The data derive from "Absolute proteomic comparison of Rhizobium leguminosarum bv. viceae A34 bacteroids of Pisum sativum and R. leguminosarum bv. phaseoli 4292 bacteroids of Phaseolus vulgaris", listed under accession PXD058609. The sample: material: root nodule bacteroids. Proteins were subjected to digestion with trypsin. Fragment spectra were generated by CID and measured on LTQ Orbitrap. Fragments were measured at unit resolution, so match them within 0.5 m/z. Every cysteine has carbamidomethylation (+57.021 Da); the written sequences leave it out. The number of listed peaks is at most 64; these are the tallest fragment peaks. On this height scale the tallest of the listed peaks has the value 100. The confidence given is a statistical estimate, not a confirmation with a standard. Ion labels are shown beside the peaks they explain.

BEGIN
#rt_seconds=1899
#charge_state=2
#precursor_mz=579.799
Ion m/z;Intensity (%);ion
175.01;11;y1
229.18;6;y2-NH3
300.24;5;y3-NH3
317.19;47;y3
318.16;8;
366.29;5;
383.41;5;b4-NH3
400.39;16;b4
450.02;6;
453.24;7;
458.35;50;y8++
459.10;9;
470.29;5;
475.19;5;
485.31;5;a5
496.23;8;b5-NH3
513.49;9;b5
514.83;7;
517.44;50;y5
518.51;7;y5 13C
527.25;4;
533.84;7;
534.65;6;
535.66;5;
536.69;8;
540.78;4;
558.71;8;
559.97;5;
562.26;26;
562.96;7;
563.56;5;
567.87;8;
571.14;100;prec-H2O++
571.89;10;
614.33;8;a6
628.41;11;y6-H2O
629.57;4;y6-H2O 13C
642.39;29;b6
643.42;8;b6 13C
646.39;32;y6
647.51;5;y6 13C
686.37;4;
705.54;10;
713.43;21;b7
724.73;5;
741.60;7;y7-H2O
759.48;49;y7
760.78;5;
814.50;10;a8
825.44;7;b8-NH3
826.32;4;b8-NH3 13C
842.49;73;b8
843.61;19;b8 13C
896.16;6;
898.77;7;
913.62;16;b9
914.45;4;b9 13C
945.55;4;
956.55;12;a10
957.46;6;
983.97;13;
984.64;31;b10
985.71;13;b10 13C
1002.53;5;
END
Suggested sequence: GGERLEAEAAR
Estimated probability: 99%
Modifications: none | Monoisotopic mass: 1157.5789 Da | Explained intensity: 76% | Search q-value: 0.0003 | Protein: SDR family oxidoreductase (E0H31_32495, A0A8G2IRY9) | Location: 40-50 | Residues the ladder does not order: G1-E3